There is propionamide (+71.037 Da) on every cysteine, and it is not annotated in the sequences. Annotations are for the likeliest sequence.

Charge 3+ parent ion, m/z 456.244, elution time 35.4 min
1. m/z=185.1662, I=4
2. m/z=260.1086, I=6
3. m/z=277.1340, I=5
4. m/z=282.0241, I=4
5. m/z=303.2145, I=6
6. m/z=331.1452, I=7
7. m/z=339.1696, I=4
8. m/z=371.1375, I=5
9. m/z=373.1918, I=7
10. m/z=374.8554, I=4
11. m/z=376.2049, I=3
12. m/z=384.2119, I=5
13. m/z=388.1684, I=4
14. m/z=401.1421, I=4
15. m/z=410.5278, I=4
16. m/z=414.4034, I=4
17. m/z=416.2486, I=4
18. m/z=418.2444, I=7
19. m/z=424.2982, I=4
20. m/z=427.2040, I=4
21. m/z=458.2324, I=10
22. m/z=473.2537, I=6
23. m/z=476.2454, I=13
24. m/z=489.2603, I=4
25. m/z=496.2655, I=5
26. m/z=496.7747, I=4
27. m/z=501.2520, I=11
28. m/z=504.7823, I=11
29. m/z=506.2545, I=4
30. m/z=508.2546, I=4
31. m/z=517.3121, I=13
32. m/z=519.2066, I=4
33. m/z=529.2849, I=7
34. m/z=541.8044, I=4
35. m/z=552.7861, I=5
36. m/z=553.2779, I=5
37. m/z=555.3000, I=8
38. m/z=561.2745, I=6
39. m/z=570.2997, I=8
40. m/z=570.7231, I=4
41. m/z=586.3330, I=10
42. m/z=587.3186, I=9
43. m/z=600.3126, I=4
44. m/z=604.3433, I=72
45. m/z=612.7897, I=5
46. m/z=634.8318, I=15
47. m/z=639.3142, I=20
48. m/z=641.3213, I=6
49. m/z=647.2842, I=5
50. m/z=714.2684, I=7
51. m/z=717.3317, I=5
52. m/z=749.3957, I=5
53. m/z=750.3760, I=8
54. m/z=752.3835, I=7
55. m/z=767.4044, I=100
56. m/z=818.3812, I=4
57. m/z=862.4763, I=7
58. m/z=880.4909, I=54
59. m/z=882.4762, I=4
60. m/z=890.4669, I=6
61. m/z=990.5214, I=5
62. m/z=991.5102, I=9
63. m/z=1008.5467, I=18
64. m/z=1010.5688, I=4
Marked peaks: int. MQ at 260.1086, y2 at 303.2145, int. AMQ at 331.1452, int. MQL at 373.1918, y6++ at 384.2119, int. GAMQ at 388.1684, y3 at 418.2444, y8-NH3++ at 496.2655, y8++ at 504.7823, y4 at 517.3121, y9++ at 570.2997, y5-H2O at 586.3330, y5-NH3 at 587.3186, b6 at 600.3126, y5 at 604.3433, y6-H2O at 749.3957, y6-NH3 at 750.3760, y6 at 767.4044, y7-H2O at 862.4763, y7 at 880.4909, y8-H2O at 990.5214, y8-NH3 at 991.5102, y8 at 1008.5467
Best hit: VGAMQLYSVDRK (secure)
Cleavages seen: 8 of 11
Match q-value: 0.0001
Precursor neutral mass: 1365.710 Da
Cleavage: one end was not made by the enzyme
Residues the ladder does not order: V1-A3, R11-K12

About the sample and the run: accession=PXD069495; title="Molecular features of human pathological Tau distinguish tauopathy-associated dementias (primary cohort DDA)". Species sampled: Homo sapiens. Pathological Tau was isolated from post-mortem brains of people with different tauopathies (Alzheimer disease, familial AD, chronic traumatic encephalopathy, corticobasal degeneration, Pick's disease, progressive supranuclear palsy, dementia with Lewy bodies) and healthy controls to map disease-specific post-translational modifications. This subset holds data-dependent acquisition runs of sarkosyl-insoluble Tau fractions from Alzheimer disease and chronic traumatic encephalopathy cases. Digestion: trypsin. Which instrument? timsTOF Pro.